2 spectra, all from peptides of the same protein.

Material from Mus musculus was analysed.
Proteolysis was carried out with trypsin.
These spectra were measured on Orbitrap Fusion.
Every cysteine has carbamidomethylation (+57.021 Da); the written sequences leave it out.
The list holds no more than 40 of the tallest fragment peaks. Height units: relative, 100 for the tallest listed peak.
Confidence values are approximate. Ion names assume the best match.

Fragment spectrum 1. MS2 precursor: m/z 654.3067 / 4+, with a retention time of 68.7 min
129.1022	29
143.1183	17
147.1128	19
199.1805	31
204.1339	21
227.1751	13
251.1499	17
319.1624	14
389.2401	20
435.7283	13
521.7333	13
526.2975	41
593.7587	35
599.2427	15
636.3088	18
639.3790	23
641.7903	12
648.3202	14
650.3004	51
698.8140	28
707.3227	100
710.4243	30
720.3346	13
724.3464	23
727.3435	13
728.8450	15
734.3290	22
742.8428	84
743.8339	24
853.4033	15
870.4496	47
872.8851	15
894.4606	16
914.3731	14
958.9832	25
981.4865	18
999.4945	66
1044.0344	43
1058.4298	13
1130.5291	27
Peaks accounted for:
m/z 147.1128: y1
m/z 389.2401: y3
m/z 526.2975: y4
m/z 639.3790: y5
m/z 710.4243: y6
m/z 870.4496: y7
m/z 435.7283: y7++
m/z 999.4945: y8
m/z 1130.5291: y9
m/z 727.3435: b6
m/z 521.7333: b8++
m/z 593.7587: b10++
m/z 650.3004: b11++
m/z 707.3227: b12++
m/z 742.8428: b13++
m/z 872.8851: b15++
m/z 129.1022: y1-H2O
m/z 981.4865: y8-H2O
m/z 641.7903: b11-NH3++
m/z 698.8140: b12-NH3++
m/z 734.3290: b13-NH3++
m/z 251.1499: int LH
m/z 599.2427: int PDRDD
Proposed peptide: KPDRDDWESGLNAMECALHLEK, almost certain, 99%

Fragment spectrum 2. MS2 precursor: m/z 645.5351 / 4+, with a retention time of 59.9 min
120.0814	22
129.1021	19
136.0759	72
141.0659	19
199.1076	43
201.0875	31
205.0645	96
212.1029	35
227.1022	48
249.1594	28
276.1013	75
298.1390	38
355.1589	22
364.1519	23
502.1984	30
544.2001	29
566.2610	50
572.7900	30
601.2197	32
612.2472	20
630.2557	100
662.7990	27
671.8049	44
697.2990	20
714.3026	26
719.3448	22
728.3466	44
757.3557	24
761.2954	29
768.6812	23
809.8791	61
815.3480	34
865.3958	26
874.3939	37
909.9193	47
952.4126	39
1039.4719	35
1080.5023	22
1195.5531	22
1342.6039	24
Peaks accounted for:
m/z 544.2001: y5
m/z 601.2197: y6
m/z 714.3026: y7
m/z 815.3480: y8
m/z 952.4126: y9
m/z 1080.5023: y10
m/z 1342.6039: y12
m/z 671.8049: y12++
m/z 728.3466: y13++
m/z 809.8791: y14++
m/z 874.3939: y15++
m/z 909.9193: y16++
m/z 1039.4719: y19++
m/z 768.6812: y21+++
m/z 205.0645: b2
m/z 276.1013: b3
m/z 502.1984: b5
m/z 630.2557: b7
m/z 761.2954: b8
m/z 662.7990: y12-H2O++
m/z 719.3448: y13-H2O++
m/z 865.3958: y15-H2O++
m/z 141.0659: b2-CH4SO
m/z 212.1029: b3-CH4SO
m/z 566.2610: b7-CH4SO
m/z 612.2472: b7-H2O
m/z 697.2990: b8-CH4SO
m/z 199.1076: int PE-CO
m/z 201.0875: int EA
m/z 227.1022: int PE
m/z 298.1390: int APE
m/z 355.1589: int GAPE
m/z 364.1519: int AEY
m/z 120.0814: immonium F
m/z 136.0759: immonium Y
Proposed peptide: M[+15.9949]GAPEAGMAEYLFDKHTLGHGDES, almost certain, 99%

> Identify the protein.
Ferritin heavy chain (Fth1, P09528).

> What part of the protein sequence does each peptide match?
KPDRDDWESGLNAMECALHLEK (88-109), MGAPEAGMAEYLFDKHTLGHGDES (159-182).

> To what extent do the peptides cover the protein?
Of 182 residues, they cover 46 (25%).